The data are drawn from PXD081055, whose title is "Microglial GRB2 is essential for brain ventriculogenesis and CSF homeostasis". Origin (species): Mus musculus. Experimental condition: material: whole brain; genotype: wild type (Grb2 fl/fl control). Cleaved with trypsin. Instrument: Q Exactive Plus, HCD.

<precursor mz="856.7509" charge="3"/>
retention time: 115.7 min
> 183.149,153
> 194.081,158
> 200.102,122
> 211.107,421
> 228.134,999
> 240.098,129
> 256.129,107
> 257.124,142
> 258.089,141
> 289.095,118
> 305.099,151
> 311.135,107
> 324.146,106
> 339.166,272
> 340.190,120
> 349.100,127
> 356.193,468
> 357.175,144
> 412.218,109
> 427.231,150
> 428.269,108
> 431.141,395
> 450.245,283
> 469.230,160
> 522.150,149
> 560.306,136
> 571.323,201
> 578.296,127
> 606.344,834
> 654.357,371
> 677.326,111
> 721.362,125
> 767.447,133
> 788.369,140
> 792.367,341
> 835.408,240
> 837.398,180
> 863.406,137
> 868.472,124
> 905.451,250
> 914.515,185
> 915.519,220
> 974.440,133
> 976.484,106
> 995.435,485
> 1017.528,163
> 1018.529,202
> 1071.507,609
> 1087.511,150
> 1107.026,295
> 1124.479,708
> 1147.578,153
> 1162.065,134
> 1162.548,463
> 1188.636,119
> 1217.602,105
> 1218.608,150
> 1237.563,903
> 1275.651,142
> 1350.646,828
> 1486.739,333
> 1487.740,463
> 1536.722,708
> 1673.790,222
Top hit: VQQAPIEEHWIIEC(cam)NDGVFQR (near certain, 99%)
Modified residues: carbamidomethylation on C14 | Mass error: +3.2 ppm | Explained intensity: 56% | Bonds covered: 12 of 20 | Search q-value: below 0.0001 | From protein: Guanidinoacetate N-methyltransferase (Gamt, O35969) | Location: 78-98
Interpreted peaks: 450.245 [y3+]; 721.362 [y6+]; 835.408 [y7+]; 995.435 [y8+]; 1124.479 [y9+]; 1237.563 [y10+]; 1350.646 [y11+]; 1536.722 [y12+]; 1673.790 [y13+]; 837.398 [y13++]; 1071.507 [y17++]; 1107.026 [y18++]; 228.134 [b2+]; 356.193 [b3+]; 427.231 [b4+]; 1162.548 [y19-NH3++]; 211.107 [b2-NH3+]; 339.166 [b3-NH3+]; 200.102 [int. QA]; 257.124 [int. QQ]; 324.146 [int. HW]; 340.190 [int. PIE]; 469.230 [int. PIEE]; 792.367 [int. PIEEHW]